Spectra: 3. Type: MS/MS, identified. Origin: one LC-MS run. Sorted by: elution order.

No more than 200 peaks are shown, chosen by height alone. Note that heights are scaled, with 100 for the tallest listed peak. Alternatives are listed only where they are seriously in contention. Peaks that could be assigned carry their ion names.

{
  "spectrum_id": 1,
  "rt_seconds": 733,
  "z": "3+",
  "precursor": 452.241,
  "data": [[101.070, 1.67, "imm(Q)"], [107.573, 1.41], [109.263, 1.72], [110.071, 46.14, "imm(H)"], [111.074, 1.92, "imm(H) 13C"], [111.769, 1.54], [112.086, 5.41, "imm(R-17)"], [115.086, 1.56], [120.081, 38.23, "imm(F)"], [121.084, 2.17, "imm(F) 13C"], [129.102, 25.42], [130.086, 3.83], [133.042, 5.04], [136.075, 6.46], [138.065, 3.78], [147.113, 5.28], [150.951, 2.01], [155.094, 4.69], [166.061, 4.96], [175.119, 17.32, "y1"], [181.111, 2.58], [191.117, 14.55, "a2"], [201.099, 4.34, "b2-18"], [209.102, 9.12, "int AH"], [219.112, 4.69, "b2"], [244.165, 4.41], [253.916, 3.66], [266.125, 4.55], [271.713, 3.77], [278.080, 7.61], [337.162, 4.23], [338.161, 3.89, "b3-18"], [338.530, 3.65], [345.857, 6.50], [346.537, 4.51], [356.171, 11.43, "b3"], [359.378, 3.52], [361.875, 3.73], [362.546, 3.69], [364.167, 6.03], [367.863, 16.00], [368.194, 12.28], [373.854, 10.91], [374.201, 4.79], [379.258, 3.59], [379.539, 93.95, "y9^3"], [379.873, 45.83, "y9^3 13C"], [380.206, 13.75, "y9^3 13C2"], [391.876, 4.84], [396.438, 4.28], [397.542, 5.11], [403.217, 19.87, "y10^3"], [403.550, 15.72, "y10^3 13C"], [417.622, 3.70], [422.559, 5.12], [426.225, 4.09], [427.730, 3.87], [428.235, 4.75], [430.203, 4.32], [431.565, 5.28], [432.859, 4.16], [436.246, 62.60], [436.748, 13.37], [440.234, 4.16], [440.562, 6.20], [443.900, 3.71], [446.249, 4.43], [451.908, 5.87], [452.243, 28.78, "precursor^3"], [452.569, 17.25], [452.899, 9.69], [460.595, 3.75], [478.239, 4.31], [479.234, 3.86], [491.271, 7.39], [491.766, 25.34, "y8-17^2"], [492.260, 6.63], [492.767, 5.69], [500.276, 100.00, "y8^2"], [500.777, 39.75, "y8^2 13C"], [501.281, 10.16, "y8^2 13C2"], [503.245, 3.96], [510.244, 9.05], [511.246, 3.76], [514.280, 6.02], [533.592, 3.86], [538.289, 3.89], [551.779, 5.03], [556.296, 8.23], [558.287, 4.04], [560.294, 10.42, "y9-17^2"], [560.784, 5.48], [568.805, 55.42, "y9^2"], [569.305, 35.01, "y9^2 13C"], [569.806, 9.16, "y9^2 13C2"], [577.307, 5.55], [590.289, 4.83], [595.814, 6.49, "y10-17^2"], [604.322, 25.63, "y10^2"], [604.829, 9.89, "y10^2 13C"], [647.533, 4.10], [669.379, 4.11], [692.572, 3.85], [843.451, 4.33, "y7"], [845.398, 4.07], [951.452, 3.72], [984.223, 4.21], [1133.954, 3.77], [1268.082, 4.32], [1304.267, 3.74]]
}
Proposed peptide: FAHRQGQLQNR, fairly confident
Molecular formula: C57H91N23O16
Theoretical neutral mass: 1353.7014 Da
Bond coverage: 5 of 10
Residues whose order the peaks leave open: Q5-N10

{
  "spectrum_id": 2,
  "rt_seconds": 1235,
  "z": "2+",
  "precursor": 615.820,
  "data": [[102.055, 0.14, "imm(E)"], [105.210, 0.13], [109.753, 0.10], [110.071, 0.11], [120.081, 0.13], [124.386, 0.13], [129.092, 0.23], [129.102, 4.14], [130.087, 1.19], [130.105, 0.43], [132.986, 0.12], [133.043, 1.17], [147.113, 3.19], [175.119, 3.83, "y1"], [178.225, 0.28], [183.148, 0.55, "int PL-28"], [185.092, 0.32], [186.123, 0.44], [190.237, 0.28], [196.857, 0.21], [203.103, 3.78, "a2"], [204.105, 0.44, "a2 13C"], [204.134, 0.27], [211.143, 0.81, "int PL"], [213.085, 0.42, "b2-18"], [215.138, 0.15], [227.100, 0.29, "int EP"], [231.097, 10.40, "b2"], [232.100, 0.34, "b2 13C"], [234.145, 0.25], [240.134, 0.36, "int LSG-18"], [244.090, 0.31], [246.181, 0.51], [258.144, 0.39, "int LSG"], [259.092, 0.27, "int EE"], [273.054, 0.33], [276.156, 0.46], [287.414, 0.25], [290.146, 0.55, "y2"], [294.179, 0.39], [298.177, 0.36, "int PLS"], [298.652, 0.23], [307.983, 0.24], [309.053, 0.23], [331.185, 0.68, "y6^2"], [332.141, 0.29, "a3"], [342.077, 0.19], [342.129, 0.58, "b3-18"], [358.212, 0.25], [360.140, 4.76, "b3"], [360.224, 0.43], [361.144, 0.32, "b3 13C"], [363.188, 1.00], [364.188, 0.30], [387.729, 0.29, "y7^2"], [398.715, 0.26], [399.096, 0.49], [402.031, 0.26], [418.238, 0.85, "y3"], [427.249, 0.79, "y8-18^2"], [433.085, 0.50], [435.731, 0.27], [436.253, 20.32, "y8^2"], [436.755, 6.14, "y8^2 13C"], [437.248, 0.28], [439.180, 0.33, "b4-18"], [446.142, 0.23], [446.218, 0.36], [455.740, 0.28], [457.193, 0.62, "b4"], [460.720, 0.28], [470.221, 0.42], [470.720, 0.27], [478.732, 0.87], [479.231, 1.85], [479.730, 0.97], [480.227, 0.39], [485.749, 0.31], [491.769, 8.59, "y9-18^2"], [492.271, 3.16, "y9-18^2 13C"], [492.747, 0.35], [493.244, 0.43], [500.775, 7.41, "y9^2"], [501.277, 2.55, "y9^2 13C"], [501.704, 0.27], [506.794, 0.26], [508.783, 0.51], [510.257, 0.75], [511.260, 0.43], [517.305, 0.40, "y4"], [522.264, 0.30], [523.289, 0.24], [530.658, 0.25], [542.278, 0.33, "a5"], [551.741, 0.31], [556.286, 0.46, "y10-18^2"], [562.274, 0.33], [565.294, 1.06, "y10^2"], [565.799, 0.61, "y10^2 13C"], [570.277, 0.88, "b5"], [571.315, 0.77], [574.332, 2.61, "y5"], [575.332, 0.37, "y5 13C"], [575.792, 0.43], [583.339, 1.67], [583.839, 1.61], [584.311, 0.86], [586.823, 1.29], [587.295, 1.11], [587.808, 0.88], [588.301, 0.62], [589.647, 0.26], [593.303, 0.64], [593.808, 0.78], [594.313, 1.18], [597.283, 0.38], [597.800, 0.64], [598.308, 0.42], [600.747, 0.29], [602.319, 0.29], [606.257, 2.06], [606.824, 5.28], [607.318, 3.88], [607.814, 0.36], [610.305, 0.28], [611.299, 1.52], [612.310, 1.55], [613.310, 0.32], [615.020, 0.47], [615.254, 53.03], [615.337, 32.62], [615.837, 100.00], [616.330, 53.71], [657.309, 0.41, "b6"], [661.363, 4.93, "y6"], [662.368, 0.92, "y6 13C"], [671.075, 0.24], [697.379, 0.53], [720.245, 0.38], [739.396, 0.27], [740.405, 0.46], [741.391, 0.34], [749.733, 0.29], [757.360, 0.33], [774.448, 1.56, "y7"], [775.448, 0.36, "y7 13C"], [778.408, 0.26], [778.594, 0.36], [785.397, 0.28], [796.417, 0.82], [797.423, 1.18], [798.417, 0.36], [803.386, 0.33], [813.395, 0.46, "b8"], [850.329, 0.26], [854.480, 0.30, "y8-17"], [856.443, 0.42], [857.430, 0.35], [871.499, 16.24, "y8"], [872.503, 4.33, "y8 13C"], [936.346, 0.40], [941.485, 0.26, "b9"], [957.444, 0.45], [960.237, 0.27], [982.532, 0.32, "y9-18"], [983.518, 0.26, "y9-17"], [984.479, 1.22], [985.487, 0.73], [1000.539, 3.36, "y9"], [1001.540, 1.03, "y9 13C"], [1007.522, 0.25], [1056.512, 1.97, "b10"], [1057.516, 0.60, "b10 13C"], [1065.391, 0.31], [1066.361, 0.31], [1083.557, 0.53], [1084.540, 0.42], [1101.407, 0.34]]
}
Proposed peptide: TEEPLSGVKDR, confident
Molecular formula: C51H87N15O20
Theoretical neutral mass: 1229.6252 Da
Bond coverage: 10 of 10
Residues whose order the peaks leave open: none

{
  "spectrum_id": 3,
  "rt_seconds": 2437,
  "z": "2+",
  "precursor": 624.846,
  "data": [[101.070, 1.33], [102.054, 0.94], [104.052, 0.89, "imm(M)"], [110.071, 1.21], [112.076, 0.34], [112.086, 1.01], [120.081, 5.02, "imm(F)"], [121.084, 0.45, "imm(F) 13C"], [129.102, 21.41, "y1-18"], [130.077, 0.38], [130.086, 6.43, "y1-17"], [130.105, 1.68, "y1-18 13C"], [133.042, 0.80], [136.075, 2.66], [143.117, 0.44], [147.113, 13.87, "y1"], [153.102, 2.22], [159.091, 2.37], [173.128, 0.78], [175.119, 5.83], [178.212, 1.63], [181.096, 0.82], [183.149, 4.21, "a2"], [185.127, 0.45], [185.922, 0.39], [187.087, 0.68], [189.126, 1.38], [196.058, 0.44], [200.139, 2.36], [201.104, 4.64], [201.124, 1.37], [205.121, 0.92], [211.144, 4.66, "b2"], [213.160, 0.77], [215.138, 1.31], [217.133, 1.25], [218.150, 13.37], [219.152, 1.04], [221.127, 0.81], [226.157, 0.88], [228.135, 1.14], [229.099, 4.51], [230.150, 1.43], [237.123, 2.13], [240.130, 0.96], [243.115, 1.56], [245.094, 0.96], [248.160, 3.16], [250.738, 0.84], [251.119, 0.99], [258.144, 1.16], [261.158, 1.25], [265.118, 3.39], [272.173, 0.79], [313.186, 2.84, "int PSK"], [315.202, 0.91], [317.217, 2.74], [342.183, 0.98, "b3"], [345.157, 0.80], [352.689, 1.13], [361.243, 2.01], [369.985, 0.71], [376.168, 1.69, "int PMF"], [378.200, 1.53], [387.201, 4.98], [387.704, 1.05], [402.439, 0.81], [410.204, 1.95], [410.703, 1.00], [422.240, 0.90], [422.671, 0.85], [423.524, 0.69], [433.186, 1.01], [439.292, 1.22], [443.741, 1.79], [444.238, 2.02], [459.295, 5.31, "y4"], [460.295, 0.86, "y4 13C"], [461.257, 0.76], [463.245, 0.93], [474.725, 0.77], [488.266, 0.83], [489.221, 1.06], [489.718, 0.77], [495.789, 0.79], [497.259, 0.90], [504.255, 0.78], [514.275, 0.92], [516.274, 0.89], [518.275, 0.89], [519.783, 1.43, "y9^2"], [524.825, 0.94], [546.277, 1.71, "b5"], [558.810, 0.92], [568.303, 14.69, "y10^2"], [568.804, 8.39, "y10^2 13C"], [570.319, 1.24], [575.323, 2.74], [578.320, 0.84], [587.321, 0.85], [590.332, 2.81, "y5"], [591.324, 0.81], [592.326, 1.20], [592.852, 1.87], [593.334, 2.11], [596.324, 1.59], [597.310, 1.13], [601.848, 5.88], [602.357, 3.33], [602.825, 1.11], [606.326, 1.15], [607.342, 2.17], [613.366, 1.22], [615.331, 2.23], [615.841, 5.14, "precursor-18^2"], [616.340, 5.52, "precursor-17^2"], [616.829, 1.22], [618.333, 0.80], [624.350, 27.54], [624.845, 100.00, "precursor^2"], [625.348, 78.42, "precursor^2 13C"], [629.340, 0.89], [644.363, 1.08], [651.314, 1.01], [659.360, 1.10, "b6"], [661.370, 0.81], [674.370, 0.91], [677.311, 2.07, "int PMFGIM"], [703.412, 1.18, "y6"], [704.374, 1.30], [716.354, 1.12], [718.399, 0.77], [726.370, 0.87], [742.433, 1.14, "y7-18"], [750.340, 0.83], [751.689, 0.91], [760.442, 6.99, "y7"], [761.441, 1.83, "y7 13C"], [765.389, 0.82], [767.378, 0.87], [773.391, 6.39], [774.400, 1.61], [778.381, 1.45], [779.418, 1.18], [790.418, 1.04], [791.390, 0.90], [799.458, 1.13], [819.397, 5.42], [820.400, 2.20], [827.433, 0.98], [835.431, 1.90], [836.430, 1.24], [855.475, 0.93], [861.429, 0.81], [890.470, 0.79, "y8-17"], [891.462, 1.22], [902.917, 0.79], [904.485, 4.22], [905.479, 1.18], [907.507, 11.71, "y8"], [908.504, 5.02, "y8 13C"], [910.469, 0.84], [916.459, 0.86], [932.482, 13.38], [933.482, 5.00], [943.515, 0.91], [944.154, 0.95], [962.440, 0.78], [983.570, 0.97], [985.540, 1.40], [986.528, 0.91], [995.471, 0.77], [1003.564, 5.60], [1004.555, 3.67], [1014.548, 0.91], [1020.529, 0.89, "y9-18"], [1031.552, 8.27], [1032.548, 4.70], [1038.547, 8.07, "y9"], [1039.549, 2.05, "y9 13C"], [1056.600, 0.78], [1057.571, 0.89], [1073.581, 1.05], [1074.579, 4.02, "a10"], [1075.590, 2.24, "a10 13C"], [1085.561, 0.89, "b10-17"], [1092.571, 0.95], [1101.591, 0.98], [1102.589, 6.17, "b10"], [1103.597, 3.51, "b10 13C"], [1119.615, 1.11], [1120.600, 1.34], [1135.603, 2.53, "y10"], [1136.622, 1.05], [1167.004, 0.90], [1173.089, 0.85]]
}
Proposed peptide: LPMFGIMPSKK, confident
Molecular formula: C58H97N13O13S2
Theoretical neutral mass: 1247.6770 Da
Bond coverage: 8 of 10
Residues whose order the peaks leave open: P8-K10

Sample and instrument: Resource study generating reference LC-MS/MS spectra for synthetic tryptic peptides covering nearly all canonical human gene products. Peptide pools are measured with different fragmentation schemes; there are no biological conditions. Fragmentation was done with HCD. Origin: chemical peptide synthesis.